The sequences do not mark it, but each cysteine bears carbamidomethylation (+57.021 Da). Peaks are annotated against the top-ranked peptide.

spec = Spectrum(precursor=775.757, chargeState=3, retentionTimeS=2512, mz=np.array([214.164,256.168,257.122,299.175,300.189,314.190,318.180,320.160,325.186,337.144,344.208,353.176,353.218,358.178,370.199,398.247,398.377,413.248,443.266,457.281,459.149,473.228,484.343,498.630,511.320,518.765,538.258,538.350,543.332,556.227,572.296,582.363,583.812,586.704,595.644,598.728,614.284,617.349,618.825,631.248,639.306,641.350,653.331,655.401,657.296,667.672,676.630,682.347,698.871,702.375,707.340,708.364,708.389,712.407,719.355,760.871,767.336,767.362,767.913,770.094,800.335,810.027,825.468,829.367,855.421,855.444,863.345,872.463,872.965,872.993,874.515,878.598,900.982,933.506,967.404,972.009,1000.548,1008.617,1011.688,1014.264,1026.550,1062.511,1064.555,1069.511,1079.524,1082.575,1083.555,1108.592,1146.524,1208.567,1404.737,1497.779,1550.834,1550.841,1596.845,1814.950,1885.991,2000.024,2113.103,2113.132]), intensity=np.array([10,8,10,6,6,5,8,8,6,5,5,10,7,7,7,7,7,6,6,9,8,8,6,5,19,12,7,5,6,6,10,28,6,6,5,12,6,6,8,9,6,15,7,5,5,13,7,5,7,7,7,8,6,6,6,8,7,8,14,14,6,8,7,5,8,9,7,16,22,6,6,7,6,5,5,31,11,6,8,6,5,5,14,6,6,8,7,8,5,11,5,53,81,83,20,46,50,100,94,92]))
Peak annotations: y12^2 at 641.35, y13^2 +D at 698.87, y14 +T at 1497.78, y15 +V at 1596.85, y16^2 +F at 872.46, y17 +A at 1814.95, y18 +A at 1885.99, y19^2 +G at 972.01, y20 +G at 2000.02, y21 +L at 2113.10, b6 at 511.32, b7 +A at 582.36, b11-H2O at 1026.55, p-NH3^3 at 770.09, internal-GGAA at 257.12, internal-AFV at 318.18, y16^2 M+1 at 872.97
Candidate sequences: {"IVLGGAAFVTDGDVIRPAQQAAR": 0.90}
Elemental formula: C102H169N31O31 | Intensity explained: 39% | Bonds covered: 10 of 22 | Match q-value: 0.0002 | Source protein: RND family efflux transporter, MFP subunit (CCNA_03300, A0A0H3CC02) | Residues: 347-369 | Precursor neutral mass: 2324.249 Da | Order not shown by the fragments: I1-V2, G12-R23

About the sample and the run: Species sampled: Caulobacter vibrioides NA1000. Experimental condition: strain: NA1000; medium: PYE. Enzymatic digestion was performed using trypsin. Acquired on timsTOF Pro.